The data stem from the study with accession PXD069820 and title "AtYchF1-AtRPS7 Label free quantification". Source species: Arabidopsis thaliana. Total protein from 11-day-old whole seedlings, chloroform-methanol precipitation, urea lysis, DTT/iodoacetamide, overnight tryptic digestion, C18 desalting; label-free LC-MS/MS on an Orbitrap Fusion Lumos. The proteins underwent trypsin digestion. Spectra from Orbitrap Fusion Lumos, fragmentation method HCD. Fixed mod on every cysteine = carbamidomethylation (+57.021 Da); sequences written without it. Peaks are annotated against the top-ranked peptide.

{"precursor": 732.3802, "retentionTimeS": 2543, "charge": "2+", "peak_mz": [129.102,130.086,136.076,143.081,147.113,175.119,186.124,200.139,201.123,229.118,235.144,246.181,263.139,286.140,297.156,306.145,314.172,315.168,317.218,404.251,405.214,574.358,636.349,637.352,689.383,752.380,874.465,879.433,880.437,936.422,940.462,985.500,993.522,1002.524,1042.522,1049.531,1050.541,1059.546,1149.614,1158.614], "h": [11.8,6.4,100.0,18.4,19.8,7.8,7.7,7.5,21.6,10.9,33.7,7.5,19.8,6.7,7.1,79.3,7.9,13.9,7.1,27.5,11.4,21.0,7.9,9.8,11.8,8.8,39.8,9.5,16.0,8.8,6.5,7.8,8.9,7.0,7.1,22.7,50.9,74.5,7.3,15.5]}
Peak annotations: 147.113: y1, 246.181: y2, 317.218: y3, 404.251: y4, 574.358: y6, 689.383: y7, 874.465: y9, 1002.524: y10, 1059.546: y11, 1158.614: y12, 143.081: b1, 306.145: b2, 405.214: b3, 129.102: y1-H2O, 130.086: y1-NH3, 985.500: y10-NH3, 1042.522: y11-NH3, 201.123: int. IS, 235.144: int. YV-CO, 263.139: int. YV, 286.140: int. DGI, 136.076: immonium Y
Match: (carb)-VYVGQGQDGISAVK - highly likely
Elemental formula: C63H102N18O22 | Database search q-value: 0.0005 | Order taken from the database: G6-Q7, G9-I10